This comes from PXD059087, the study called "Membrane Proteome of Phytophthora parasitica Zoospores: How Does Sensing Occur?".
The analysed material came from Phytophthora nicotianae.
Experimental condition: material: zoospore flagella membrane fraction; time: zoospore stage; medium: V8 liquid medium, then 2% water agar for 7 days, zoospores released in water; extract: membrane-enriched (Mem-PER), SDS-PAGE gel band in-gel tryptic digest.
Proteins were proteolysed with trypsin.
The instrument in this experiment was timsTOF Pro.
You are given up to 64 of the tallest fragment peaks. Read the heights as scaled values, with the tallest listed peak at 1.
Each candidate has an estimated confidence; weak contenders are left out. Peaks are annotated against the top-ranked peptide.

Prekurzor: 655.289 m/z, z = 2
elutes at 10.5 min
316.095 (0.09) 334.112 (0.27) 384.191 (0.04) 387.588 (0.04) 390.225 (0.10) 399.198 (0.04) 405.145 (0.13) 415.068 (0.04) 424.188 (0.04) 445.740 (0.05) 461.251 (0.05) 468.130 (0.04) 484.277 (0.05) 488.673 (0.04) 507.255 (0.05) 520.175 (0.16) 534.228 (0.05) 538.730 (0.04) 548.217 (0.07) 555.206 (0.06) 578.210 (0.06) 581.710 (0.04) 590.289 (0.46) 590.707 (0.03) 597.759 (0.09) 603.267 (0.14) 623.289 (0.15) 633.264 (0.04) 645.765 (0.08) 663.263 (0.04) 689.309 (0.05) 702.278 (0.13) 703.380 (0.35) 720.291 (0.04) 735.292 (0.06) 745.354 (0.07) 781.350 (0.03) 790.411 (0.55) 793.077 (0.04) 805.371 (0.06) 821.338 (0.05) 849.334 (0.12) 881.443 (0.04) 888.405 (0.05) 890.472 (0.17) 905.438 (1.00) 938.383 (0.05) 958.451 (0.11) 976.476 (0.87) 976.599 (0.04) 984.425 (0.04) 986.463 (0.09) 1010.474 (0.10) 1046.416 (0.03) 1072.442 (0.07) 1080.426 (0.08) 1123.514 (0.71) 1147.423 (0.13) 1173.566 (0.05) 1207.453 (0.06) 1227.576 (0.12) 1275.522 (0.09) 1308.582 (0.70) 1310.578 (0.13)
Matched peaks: 461.251 (y4), 590.289 (y5 +E), 703.380 (y6 +L), 790.411 (y7 +S), 905.438 (y8 +D), 976.476 (y9 +A), 1123.514 (y10 +M(+15.99)), 334.112 (b3 +DAM(+15.99)), 405.145 (b4 +A), 520.175 (b5 +D), 720.291 (b7 +SL), 849.334 (b8 +E), 888.405 (y8-NH3), 316.095 (b3-H2O), 702.278 (b7-H2O), 821.338 (a8), 623.289 (parent-CH4SO 2+)
Possible identities:
#1 DAM(+15.99)ADSLEAQSR (99%)
Modified residues: oxidation on M3 | Elemental formula: C50H84N16O23S | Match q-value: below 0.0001